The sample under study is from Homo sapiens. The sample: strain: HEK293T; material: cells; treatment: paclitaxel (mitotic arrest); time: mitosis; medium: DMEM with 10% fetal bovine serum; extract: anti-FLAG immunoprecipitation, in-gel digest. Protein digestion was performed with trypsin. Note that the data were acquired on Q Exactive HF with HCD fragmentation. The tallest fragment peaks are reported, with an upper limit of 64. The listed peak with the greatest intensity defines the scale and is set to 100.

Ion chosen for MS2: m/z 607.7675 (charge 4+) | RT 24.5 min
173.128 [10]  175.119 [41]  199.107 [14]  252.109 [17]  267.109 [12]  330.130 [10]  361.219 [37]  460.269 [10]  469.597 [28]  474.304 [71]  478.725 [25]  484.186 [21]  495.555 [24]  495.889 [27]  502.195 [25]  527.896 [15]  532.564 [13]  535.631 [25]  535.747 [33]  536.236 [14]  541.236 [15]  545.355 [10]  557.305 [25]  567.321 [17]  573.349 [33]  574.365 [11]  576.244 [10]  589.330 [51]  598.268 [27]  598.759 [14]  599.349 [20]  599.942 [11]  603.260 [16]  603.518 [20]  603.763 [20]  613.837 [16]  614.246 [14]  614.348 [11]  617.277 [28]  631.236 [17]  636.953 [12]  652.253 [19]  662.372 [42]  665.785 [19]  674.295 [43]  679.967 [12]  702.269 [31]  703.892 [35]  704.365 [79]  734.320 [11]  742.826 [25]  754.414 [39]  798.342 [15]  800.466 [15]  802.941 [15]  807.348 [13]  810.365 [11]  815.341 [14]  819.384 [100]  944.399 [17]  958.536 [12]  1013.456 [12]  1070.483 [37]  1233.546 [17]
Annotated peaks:
y1: 175.119
int HN: 252.109
int EH: 267.109
int EEA: 330.130
y3: 361.219
y4: 474.304
y8^2: 478.725
b4-18: 484.186
y13^3: 495.555
y13^3 13C: 495.889
b4: 502.195
y10^2: 535.747
b9^2: 541.236
y5: 589.330
y16^3: 599.942
precursor-18^4: 603.260
precursor-17^4: 603.518
y11^2: 617.277
b5: 631.236
b17^3: 652.253
y12-17^2: 665.785
y12^2: 674.295
b6: 702.269
y6: 704.365
y13-17^2: 734.320
y13^2: 742.826
b7-17: 798.342
y14^2: 807.348
y7: 819.384
b8: 944.399
y9: 1013.456
y10: 1070.483
y11: 1233.546
First choice: C[+39.9949]TKEEAIEHNYGGHDDDLSVR [likely]
Neutral mass: 2427.041 Da